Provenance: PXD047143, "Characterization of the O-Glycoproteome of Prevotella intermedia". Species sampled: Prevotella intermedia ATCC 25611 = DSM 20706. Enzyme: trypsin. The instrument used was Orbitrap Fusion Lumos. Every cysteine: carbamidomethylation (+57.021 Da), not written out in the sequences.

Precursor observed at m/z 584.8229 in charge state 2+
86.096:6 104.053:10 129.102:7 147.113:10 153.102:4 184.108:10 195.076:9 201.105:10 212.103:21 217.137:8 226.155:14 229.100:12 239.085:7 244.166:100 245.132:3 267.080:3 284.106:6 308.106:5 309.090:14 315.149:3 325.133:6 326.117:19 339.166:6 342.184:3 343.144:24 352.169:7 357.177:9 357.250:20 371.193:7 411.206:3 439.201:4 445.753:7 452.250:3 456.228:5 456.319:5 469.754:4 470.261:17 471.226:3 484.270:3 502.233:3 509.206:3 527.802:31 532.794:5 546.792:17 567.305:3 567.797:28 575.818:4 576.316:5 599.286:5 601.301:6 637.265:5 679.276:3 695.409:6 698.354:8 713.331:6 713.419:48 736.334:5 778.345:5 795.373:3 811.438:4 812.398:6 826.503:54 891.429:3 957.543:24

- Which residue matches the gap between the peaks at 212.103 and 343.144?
  Here the gap is 131.041, a match for methionine (M) with its residue mass of 131.040.

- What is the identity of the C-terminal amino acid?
  K, lysine.

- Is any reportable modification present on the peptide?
  No, none.

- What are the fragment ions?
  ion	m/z
y1 +K	147.113
y2 +P	244.166
y3 +L	357.250
y4 +V	456.319
y6 +EQ	713.419
y7 +I	826.503
y8 +M	957.543
y9^2 +P	527.802
b2 +NP	212.103
b3 +M	343.144
b4 +I	456.228
b6 +EQ	713.331
b7 +V	812.398
y1-H2O	129.102
y2-H2O	226.155
y6-H2O	695.409
b2-NH3	195.076
b3-H2O	325.133
b3-NH3	326.117
b4-NH3	439.201
b7-NH3	795.373
a2	184.108
a3	315.149
parent-H2O^2	575.818
parent-NH3^2	576.316
int. PM-CO	201.105
int. MI-CO	217.137
int. PM	229.100
int. MI	245.132
int. EQV-H2O	339.166
int. PMI	342.184
int. EQV	357.177
int. IEQ	371.193
int. IEQV	470.261
int. PMIE	471.226
int. MIEQ	502.233
int. PMIEQ	599.286
int. PMIEQV	698.354
imm L/I	86.096
imm M	104.053

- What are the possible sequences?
  NPMIEQVLPK
Assignment confidence: 0.99

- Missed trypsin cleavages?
  The peptide contains none.

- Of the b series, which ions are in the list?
  b2, b3, b4, b6 and b7.

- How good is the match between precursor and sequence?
  Taking 584.8234 as the calculated m/z, the error equals -0.8 ppm.